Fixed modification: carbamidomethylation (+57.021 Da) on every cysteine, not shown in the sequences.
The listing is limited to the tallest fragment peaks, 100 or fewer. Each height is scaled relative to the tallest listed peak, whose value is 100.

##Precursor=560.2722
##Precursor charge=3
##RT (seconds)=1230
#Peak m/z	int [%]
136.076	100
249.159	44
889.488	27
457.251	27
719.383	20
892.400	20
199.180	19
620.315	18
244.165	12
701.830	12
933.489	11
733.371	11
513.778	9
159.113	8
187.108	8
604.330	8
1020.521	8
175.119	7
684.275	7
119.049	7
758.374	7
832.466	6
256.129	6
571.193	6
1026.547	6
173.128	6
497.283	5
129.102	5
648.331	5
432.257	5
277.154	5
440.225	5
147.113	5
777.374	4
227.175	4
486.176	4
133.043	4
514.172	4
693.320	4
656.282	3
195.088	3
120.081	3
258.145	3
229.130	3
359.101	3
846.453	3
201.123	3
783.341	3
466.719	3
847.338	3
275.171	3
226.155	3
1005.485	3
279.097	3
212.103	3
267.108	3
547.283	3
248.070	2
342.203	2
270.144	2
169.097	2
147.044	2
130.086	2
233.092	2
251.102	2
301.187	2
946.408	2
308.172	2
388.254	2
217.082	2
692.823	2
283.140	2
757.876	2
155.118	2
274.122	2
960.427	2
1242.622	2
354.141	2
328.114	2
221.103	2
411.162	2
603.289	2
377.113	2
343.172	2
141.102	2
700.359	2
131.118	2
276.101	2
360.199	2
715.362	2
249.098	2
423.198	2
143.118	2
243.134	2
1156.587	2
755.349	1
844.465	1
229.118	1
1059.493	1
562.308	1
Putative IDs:
1. YLCSEHGIVYPNAR [confident]
PTMs: only the fixed ones
Molecular formula: C74H111N21O22S
Precursor error: +0.9 ppm
Share of listed intensity explained: 58%
Backbone bonds with an ion: 11 of 13
Observed mass: 1677.795 Da
Residues the ladder does not order: S4-E5, N12-A13
Peak assignments: immonium Y (136.076); a2 (249.159); y8 (889.488); y4 (457.251); y6 (719.383); y5 (620.315); y12^2 (701.830); y9^2 (513.778); y1 (175.119); y13^2 (758.374); y7 (832.466); y9 (1026.547); b2 (277.154); y4-NH3 (440.225); immonium C(cam) (133.043); int. CSEH (514.172); y12-NH3^2 (693.320); int. HG (195.088); y4^2 (229.130); int. CSE-H2O (359.101); b7 (847.338); int. PN (212.103); int. EH (267.108); int. CS (248.070); int. HGI (308.172); int. SE (217.082); y12-H2O^2 (692.823); int. PNA (283.140); int. LC (274.122); b8 (960.427); y11 (1242.622); int. SEH (354.141); int. SEHG (411.162); y5-NH3 (603.289); int. CSE (377.113); y3-NH3 (343.172); y3 (360.199); int. EH-H2O (249.098); b9 (1059.493)
Likely co-fragmented peptide: LLDETDTVGR, charge 2, m/z 559.79; its peaks: b2 (227.175); b3 (342.203); y4 (432.257); y5 (547.283); y6 (648.331); y7 (777.374); y8 (892.400); y9 (1005.485)

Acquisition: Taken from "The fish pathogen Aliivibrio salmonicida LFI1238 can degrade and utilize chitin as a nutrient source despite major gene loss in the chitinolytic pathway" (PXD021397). Source organism: Aliivibrio salmonicida LFI1238. Conditions of this sample: strain: LFI1238; medium: minimal medium with 1% beta-chitin as sole carbon source; time: mid-exponential phase. The enzyme used for digestion was trypsin. Mass spectrometer Q Exactive, fragmentation HCD.